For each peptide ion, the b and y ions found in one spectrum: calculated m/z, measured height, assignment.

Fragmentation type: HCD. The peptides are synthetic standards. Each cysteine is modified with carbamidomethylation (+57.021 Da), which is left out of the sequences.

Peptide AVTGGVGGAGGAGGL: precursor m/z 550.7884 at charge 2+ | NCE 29
132.102 Th, 100 = y(1)
189.123 Th, 83 = y(2)
171.113 Th, 47 = b(2)
246.145 Th, 46 = y(3)
616.305 Th, 39 = y(9)
386.203 Th, 32 = b(5)
431.225 Th, 27 = y(6)
784.395 Th, 26 = b(11)
485.272 Th, 22 = b(6)
912.453 Th, 18 = b(13)
969.475 Th, 18 = b(14)
272.160 Th, 14 = b(3)
317.182 Th, 13 = y(4)
855.432 Th, 12 = b(12)
670.352 Th, 12 = b(9)
559.283 Th, 11 = y(8)
502.262 Th, 11 = y(7)
542.293 Th, 10 = b(7)
374.203 Th, 9 = y(5)
599.315 Th, 8 = b(8)
727.373 Th, 7 = b(10)
829.416 Th, 6 = y(12)
772.395 Th, 6 = y(11)
930.464 Th, 5 = y(13)
715.373 Th, 4 = y(10)
329.182 Th, 3 = b(4)

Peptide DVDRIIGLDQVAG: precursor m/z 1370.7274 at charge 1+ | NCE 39
997.531 Th, 100 = b(9)
215.103 Th, 45 = b(2)
1041.605 Th, 40 = y(10)
486.231 Th, 33 = b(4)
1255.700 Th, 21 = y(12)
330.130 Th, 17 = b(3)

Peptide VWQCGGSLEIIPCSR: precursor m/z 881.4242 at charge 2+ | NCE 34
519.234 Th, 100 = y(4)
1348.635 Th, 28 = y(12)
1188.604 Th, 26 = y(11)
632.318 Th, 23 = y(5)
874.445 Th, 19 = y(7)
286.155 Th, 19 = b(2)
745.403 Th, 19 = y(6)
987.529 Th, 13 = y(8)
175.119 Th, 11 = y(1)
414.214 Th, 8 = b(3)
1131.583 Th, 8 = y(10)
1074.561 Th, 8 = y(9)
1476.693 Th, 6 = y(13)
574.244 Th, 2 = b(4)

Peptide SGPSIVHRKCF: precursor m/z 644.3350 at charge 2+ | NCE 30
846.440 Th, 100 = y(6)
572.308 Th, 96 = y(9)++
747.372 Th, 72 = y(5)
600.819 Th, 39 = y(10)++
561.795 Th, 39 = b(10)++
610.313 Th, 22 = y(4)
959.524 Th, 20 = y(7)
481.780 Th, 19 = b(9)++
326.117 Th, 19 = y(2)
1046.556 Th, 16 = y(8)
329.146 Th, 16 = b(4)
962.553 Th, 13 = b(9)
454.212 Th, 12 = y(3)
834.458 Th, 11 = b(8)
442.230 Th, 10 = b(5)
523.782 Th, 8 = y(8)++
480.266 Th, 8 = y(7)++
678.357 Th, 7 = b(7)
423.724 Th, 7 = y(6)++
242.114 Th, 6 = b(3)
166.086 Th, 4 = y(1)

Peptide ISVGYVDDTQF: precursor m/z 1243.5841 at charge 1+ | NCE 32
357.213 Th, 100 = b(4)
520.277 Th, 89 = b(5)
201.123 Th, 80 = b(2)
294.145 Th, 71 = y(2)
619.345 Th, 25 = b(6)
300.192 Th, 22 = b(3)
734.372 Th, 18 = b(7)
849.399 Th, 16 = b(8)
950.447 Th, 12 = b(9)
724.315 Th, 12 = y(6)
166.086 Th, 10 = y(1)

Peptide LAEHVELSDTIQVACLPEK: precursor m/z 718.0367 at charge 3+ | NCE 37
373.208 Th, 100 = y(3)
718.375 Th, 57 = b(13)++
679.341 Th, 37 = b(6)
792.425 Th, 23 = b(7)
550.298 Th, 23 = b(5)
147.113 Th, 23 = y(1)
717.360 Th, 21 = y(6)
994.484 Th, 21 = b(9)
451.230 Th, 18 = b(4)
486.292 Th, 12 = y(4)
276.155 Th, 11 = y(2)
185.128 Th, 11 = b(2)
1095.532 Th, 11 = b(10)
548.269 Th, 10 = b(10)++

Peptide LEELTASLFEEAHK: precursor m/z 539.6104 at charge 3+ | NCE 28
687.849 Th, 100 = y(12)++
243.134 Th, 88 = b(2)
760.362 Th, 59 = y(6)
752.370 Th, 49 = y(13)++
566.785 Th, 48 = y(10)++
960.479 Th, 32 = y(8)
613.294 Th, 31 = y(5)
623.327 Th, 27 = y(11)++
372.177 Th, 23 = b(3)
1031.516 Th, 23 = y(9)
873.446 Th, 22 = y(7)
1132.563 Th, 16 = y(10)
484.251 Th, 16 = y(4)
147.113 Th, 15 = y(1)
516.261 Th, 14 = y(9)++
480.743 Th, 10 = y(8)++
284.172 Th, 10 = y(2)
380.685 Th, 10 = y(6)++
1133.573 Th, 9 = b(10)
355.209 Th, 9 = y(3)
485.261 Th, 9 = b(4)
744.377 Th, 9 = b(7)
1245.647 Th, 5 = y(11)
437.227 Th, 5 = y(7)++

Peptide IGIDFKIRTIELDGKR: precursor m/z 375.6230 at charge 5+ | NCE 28
180.621 Th, 100 = y(3)++
530.970 Th, 60 = y(13)+++
492.628 Th, 29 = y(12)+++
175.119 Th, 18 = y(1)
360.235 Th, 17 = y(3)
171.113 Th, 15 = b(2)
443.605 Th, 14 = y(11)+++
664.904 Th, 14 = y(11)++
600.857 Th, 14 = y(10)++
400.907 Th, 13 = y(10)+++
475.262 Th, 12 = y(4)
294.677 Th, 8 = y(5)++
399.224 Th, 5 = b(4)
588.346 Th, 5 = y(5)
238.135 Th, 4 = y(4)++
544.315 Th, 3 = y(9)++
717.389 Th, 3 = y(6)
303.214 Th, 3 = y(2)
152.111 Th, 2 = y(2)++
643.877 Th, 2 = b(11)++
284.197 Th, 2 = b(3)
522.814 Th, 1 = b(9)++
363.212 Th, 1 = y(9)+++
359.198 Th, 1 = y(6)++
415.740 Th, 1 = y(7)++
738.438 Th, 1 = y(12)++
466.264 Th, 1 = y(8)++
931.521 Th, 1 = y(8)
568.665 Th, 1 = y(14)+++
830.473 Th, 1 = y(7)
674.387 Th, 1 = b(6)
472.290 Th, 1 = b(8)++
579.356 Th, 1 = b(10)++
467.282 Th, 1 = b(12)+++
1044.620 Th, 1 = b(9)

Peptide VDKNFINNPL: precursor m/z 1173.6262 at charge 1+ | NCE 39
457.241 Th, 100 = y(4)
229.155 Th, 76 = y(2)
604.309 Th, 46 = b(5)
343.198 Th, 29 = y(3)
717.393 Th, 16 = y(6)
215.103 Th, 15 = b(2)
831.436 Th, 10 = y(7)